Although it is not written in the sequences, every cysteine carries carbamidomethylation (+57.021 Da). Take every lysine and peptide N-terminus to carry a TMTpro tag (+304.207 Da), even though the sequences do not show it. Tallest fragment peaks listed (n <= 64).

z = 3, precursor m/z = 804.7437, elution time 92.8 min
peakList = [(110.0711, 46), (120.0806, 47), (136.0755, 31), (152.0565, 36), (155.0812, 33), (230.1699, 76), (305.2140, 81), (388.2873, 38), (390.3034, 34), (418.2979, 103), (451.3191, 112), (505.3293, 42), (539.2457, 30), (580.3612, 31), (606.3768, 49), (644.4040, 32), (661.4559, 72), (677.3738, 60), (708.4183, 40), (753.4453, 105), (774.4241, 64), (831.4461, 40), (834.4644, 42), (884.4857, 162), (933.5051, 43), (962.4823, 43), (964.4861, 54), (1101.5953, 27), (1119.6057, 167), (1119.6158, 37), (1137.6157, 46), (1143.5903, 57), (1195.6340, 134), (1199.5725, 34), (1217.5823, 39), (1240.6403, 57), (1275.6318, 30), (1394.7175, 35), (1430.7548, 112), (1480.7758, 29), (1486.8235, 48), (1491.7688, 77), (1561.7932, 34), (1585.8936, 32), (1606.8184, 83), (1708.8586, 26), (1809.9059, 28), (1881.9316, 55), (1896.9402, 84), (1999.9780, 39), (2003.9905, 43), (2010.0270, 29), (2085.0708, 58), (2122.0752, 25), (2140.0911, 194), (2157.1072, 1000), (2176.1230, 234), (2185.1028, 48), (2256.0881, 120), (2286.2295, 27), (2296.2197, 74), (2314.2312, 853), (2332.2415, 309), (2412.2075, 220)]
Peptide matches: {"LSTFMPVDERGS[Phospho]QEK": "99%"}
PTMs: phosphorylation on S12 | Monoisotopic mass: 2411.2053 Da | Precursor error: +1.6 ppm | Matched intensity: 30% | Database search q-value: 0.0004 | Source protein: Protocadherin 7 (Pcdh7, A0A8I6AB03) | Protein positions: 1194-1208 | Taxon: Rattus norvegicus | Measured neutral mass: 2411.209 Da | Residues the ladder does not order: P6-D8, E9-R10, G11-S12
Assigned peaks: F immonium 120.08, intact tag 305.21, a1 390.30, b1 418.30, y1 451.32, b2 505.33, y2 580.36, b3 606.38, y3 708.42, b4 753.45, y5-98 834.46, b5 884.49, y7-98 1119.61, b8 1195.63, y7-18 1199.57, y7 1217.58, y10-98 1430.75, b10 1480.78, y11-98 1561.79, b12-98 1606.82, y12-98 1708.86, y13-98 1809.91, y14-98 1896.94, p 2412.21

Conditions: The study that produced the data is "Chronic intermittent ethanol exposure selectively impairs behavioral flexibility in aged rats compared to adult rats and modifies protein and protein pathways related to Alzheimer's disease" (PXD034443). The sample under study is from Rattus norvegicus. Experimental condition: material: hippocampus; time: young adult (8 weeks old at start); extract: phosphopeptide enrichment; tmt mix: ethanol gavage and water gavage rats; fraction: 10. The peptides come from proteins digested with trypsin. Data were collected on Q Exactive HF.